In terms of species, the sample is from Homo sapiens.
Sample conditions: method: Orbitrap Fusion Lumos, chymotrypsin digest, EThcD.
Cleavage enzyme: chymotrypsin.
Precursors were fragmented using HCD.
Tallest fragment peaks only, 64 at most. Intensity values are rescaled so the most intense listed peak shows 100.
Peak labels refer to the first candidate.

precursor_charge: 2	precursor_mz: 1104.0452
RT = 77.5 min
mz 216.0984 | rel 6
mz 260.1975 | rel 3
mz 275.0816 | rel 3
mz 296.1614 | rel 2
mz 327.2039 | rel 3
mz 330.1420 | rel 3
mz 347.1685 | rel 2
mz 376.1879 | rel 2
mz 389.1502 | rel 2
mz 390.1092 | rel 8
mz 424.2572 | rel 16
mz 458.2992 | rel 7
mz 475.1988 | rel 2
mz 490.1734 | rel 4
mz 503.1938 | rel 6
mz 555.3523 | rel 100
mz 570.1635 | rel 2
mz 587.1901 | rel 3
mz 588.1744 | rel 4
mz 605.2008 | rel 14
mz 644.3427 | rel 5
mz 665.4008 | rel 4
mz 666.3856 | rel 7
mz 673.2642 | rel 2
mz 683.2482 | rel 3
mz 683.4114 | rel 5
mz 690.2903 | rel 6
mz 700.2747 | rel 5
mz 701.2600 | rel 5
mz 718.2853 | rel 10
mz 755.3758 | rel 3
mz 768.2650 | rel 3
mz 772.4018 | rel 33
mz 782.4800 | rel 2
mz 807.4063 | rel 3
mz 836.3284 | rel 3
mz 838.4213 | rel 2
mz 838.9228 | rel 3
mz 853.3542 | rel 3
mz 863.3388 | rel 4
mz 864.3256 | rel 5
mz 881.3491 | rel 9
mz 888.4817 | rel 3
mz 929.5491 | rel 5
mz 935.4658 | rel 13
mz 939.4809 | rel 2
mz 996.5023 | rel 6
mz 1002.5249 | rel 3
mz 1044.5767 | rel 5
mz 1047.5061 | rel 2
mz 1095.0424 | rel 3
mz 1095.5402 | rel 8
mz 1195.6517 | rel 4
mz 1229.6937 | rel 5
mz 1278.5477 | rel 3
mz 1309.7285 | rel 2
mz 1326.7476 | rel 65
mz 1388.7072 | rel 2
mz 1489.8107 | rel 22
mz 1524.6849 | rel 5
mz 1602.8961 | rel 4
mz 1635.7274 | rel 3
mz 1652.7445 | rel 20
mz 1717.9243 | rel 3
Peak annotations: 260.1975: y2 +KI | 458.2992: y4 +PT | 555.3523: y5 +P | 683.4114: y6 +Q | 782.4800: y7 +V | 929.5491: y8 +F | 1044.5767: y9 +D | 1229.6937: y11 +GK | 1326.7476: y12 +P | 1489.8107: y13 +Y | 1602.8961: y14 +I | 1717.9243: y15 +D | 939.4809: y16^2 +C[Carbamidomethyl] | 996.5023: y17^2 +N | 216.0984: b2 +SQ | 330.1420: b3 +N | 490.1734: b4 +C[Carbamidomethyl] | 605.2008: b5 +D | 718.2853: b6 +I | 881.3491: b7 +Y | 1278.5477: b11 | 1524.6849: b13 +FV | 1652.7445: b14 +Q | 665.4008: y6-H2O | 666.3856: y6-NH3 | 1309.7285: y12-NH3 | 587.1901: b5-H2O | 588.1744: b5-NH3 | 700.2747: b6-H2O | 701.2600: b6-NH3 | 863.3388: b7-H2O | 864.3256: b7-NH3 | 1635.7274: b14-NH3 | 690.2903: a6 | 853.3542: a7 | 1095.0424: parent-H2O^2 | 1095.5402: parent-NH3^2 | 275.0816: NC[Carbamidomethyl] internal | 296.1614: PPT internal | 327.2039: PTK internal | 389.1502: C[Carbamidomethyl]DI internal | 390.1092: NC[Carbamidomethyl]D internal | 424.2572: PPTK internal | 503.1938: NC[Carbamidomethyl]DI internal | 644.3427: PGKDFV internal
First choice: SQNC[Carbamidomethyl]DIYPGKDFVQPPTKI - 99%
Modifications: carbamidomethylation on C4
Calculated monoisotopic mass: 2206.0729 Da
Precursor error: +1.4 ppm
Precursor neutral mass: 2206.076 Da
Peptide ends: one end was not made by the enzyme